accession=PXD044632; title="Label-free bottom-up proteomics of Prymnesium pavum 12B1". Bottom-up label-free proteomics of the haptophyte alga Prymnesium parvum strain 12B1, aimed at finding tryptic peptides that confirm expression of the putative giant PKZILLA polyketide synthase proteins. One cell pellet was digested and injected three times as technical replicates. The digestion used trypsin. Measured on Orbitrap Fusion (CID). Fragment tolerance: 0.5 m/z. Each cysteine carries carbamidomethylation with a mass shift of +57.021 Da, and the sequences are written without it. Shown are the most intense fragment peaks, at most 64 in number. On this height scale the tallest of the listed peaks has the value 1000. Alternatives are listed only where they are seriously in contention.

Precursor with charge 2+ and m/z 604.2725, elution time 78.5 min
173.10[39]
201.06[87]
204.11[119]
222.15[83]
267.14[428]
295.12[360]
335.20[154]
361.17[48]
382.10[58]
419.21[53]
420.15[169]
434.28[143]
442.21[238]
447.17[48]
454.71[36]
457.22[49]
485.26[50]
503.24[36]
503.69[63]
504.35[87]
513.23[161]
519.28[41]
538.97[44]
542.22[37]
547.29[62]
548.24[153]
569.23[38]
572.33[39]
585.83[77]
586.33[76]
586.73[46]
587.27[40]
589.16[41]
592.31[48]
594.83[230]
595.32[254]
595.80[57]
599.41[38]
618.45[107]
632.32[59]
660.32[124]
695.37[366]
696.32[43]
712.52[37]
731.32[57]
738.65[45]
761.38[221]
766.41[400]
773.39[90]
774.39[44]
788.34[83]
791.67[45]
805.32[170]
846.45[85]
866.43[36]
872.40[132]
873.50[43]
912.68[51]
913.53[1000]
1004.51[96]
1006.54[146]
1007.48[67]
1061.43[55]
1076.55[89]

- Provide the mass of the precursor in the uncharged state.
  1206.530 Da, obtained as 2 × (m/z − 1.00728).

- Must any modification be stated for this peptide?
  None to report.

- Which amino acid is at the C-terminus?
  K, lysine.

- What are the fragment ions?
  204.11 y2+ +GK
420.15 y4+ +SE
548.24 y5+ +Q
695.37 y6+ +F
766.41 y7+ +A
913.53 y8+ +F
457.22 y8++
1076.55 y9+ +Y
538.97 y9++
295.12 b2+ +MY
442.21 b3+ +F
513.23 b4+ +A
660.32 b5+ +F
788.34 b6+ +Q
1004.51 b8+ +SE
1061.43 b9+ +G
267.14 a2+
485.26 a4+
632.32 a5+
595.32 precursor-H2O++
696.32 y6+ iso1

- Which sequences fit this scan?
  * MYFAFQSEGK, near certain

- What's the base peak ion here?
  The peak at m/z 913.53 belongs to y8+, i.e. the last 8 residues (FAFQSEGK), charge 1+.